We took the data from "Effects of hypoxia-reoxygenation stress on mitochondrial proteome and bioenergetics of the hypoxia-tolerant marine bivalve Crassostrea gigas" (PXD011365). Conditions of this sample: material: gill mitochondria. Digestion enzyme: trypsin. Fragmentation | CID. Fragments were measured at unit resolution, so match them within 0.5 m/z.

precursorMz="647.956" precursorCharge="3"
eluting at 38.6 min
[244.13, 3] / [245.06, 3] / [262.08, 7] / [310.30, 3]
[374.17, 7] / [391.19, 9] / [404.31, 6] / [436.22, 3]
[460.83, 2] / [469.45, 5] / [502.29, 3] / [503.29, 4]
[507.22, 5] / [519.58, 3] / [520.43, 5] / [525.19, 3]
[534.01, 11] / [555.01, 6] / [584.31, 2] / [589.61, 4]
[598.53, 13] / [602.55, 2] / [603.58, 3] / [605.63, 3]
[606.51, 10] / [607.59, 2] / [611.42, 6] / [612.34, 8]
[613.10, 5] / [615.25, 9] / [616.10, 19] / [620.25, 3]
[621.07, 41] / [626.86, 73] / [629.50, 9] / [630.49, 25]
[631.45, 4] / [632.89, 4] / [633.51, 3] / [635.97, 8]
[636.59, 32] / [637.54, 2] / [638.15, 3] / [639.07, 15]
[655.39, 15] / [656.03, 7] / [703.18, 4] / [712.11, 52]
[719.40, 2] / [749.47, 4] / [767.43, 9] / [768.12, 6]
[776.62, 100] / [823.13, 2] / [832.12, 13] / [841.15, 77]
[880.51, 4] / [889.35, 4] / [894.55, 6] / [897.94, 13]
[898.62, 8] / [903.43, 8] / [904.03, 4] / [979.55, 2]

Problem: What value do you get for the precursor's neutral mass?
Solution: M = (m/z − 1.00728) × 3 = 1940.846 Da.

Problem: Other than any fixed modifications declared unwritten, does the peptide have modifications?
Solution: Modified: yes (oxidation on M1 and dioxidation on W9).

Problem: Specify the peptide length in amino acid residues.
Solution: It contains 15 residues.

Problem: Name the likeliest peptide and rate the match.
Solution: M(ox)NEEINEEW(diox)ISDKTR
Probability: 0.90

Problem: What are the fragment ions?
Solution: y3 = 404.31, y5 = 606.51, y8^2+ = 534.01, y9^2+ = 598.53, y10^2+ = 655.39, y11^2+ = 712.11, y12^2+ = 776.62, y13^2+ = 841.15, y14^2+ = 897.94, b2 = 262.08, b3 = 391.19, y12-18^2+ = 767.43, y13-18^2+ = 832.12, b2-18 = 244.13, b2-17 = 245.06, b5-18 = 615.25, y5 iso1 = 607.59

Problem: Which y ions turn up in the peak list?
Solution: y3, y5, y8, y9, y10, y11, y12, y13 and y14.

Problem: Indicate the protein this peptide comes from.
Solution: NADH-ubiquinone oxidoreductase 75 kDa subunit, mitochondrial (CGI_10021398, K1RIT6), residues 283 to 297 (other genes whose proteins hold it: 2).

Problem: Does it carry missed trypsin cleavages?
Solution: The chain stayed uncut after K13, which makes 1.